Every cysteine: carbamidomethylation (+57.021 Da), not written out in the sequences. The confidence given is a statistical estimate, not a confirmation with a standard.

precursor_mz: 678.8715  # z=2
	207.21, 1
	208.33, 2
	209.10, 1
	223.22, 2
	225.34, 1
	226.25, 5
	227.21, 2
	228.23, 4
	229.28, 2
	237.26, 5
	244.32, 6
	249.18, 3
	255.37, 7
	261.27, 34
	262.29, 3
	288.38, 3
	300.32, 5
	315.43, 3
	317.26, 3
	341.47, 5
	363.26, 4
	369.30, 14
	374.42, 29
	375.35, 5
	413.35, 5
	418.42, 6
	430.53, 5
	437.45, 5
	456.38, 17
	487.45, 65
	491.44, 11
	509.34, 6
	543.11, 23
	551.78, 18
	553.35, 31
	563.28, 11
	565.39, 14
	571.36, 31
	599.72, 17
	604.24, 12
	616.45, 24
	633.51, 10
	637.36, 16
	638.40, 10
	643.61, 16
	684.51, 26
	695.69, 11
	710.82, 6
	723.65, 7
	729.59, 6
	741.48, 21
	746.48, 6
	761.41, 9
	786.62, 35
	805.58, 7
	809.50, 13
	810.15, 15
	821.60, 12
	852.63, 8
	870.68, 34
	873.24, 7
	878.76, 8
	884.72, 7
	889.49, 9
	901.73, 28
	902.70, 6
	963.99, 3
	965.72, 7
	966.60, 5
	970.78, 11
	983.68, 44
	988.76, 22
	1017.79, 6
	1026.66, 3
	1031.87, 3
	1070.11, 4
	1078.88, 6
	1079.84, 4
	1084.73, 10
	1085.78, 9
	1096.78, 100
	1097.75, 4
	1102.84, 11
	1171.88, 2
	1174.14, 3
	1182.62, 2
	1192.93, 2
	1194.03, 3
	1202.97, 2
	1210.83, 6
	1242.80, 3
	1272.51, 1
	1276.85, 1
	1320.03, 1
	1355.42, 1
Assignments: 261.27 is y2+ +NK, 374.42 is y3+ +I, 487.45 is y4+ +L, 616.45 is y5+ +E, 786.62 is y7+ +LG, 901.73 is y8+ +D, 988.76 is y9+ +S, 1102.84 is y10+ +N, 255.37 is b2+ +(fo)-LL, 369.30 is b3+ +N, 456.38 is b4+ +S, 571.36 is b5+ +D, 684.51 is b6+ +L, 741.48 is b7+ +G, 870.68 is b8+ +E, 983.68 is b9+ +L, 1096.78 is b10+ +I, 1210.83 is b11+ +N, 244.32 is y2-NH3+, 1084.73 is y10-H2O+, 543.11 is y10-H2O++, 237.26 is b2-H2O+, 553.35 is b5-H2O+, 723.65 is b7-H2O+, 852.63 is b8-H2O+, 965.72 is b9-H2O+, 341.47 is a3+, 375.35 is y3+ M+1, 902.70 is y8+ M+1, 1097.75 is b10+ M+1
ID: (fo)-LLNSDLGELINK
Certainty: highly likely
Calculated monoisotopic mass: 1355.7296 Da | Precursor error: -0.9 ppm | Bond coverage: 10 of 11 | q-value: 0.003 | Source protein: Focal adhesion kinase 1 (PTK2, Q05397) | Protein's organism: Homo sapiens | Stretches of unproven order: L1-L2

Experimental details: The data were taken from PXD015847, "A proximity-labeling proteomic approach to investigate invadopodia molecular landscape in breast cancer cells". The sample is from Homo sapiens. Recorded for this sample: strain: MDA-MB-231; material: cells; extract: avidin pulldown of biotinylated proteins. Protein cleavage by trypsin. Acquired on LTQ Orbitrap Velos. Fragments were measured at unit resolution, so match them within 0.5 m/z.